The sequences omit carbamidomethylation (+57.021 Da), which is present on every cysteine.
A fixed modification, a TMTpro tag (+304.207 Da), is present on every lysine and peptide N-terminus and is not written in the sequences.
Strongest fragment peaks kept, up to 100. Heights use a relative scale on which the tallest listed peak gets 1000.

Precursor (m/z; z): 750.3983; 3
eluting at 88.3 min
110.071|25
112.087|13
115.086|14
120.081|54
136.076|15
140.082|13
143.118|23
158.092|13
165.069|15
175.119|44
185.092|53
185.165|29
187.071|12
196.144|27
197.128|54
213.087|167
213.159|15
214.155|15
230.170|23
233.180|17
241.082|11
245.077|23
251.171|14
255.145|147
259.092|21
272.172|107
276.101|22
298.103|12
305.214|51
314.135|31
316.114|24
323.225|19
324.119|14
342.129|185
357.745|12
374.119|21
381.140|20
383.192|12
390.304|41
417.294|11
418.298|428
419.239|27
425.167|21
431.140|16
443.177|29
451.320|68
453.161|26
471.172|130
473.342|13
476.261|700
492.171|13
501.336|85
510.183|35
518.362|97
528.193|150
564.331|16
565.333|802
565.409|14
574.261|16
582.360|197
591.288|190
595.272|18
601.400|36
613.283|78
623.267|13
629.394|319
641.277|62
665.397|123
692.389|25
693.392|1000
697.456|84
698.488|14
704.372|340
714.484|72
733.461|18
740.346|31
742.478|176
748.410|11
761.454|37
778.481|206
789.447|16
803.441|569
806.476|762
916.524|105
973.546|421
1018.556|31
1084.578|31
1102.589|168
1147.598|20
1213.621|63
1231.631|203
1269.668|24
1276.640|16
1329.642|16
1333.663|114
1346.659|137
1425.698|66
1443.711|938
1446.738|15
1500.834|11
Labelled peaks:
175.119 → y1 +R
272.172 → y2 +P
419.239 → y3 +F
476.261 → y4 +G
591.288 → y5 +D
704.372 → y6 +I
803.441 → y7 +V
916.524 → y8 +I
973.546 → y9 +G
1102.589 → y10 +E
1231.631 → y11 +E
1346.659 → y12 +D
1443.711 → y13 +P
418.298 → b1 +L
565.333 → b2 +M(ox)
693.392 → b3 +Q
806.476 → b4 +I
1018.556 → b6 +PD
1147.598 → b7 +E
1276.640 → b8 +E
1333.663 → b9 +G
1446.738 → b10 +I
158.092 → y1-NH3
255.145 → y2-NH3
574.261 → y5-NH3
1084.578 → y10-H2O
1213.621 → y11-H2O
1329.642 → y12-NH3
1425.698 → y13-H2O
501.336 → b2-CH4SO
629.394 → b3-CH4SO
742.478 → b4-CH4SO
789.447 → b4-NH3
1269.668 → b9-CH4SO
390.304 → a1
665.397 → a3
778.481 → a4
185.092 → int. PD-CO
185.165 → int. IV-CO
187.071 → int. EG
213.087 → int. PD
213.159 → int. IV
241.082 → int. EE-H2O
245.077 → int. DE
259.092 → int. EE
276.101 → int. M(ox)Q
298.103 → int. EEG-H2O
316.114 → int. EEG
324.119 → int. PDE-H2O
342.129 → int. PDE
374.119 → int. DEE
431.140 → int. DEEG
471.172 → int. PDEE
528.193 → int. PDEEG
641.277 → int. PDEEGI
112.087 → imm. R-NH3
120.081 → imm. F
305.214 → cleaved tag
Candidates, best first: {"LM(ox)QIPDEEGIVIDGFPR": 0.99}
Molecular formula: C94[13C]7H162N22[15N]2O31S | Share of listed intensity explained: 88% | Protein: Adenylate kinase 5 (Ak5, A0A8I6GL77) | Residues: 262-278 | Observed mass: 2248.173 Da

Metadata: This one is from Rattus norvegicus. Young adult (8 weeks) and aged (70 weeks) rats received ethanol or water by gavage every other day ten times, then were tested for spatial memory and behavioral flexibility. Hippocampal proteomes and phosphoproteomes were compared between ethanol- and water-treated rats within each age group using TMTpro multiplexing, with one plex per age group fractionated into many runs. Sample details: material: hippocampus; time: aged (70 weeks old at start); tmt mix: ethanol gavage and water gavage rats; fraction: 18. The digestion used trypsin. Data were collected on Q Exactive HF.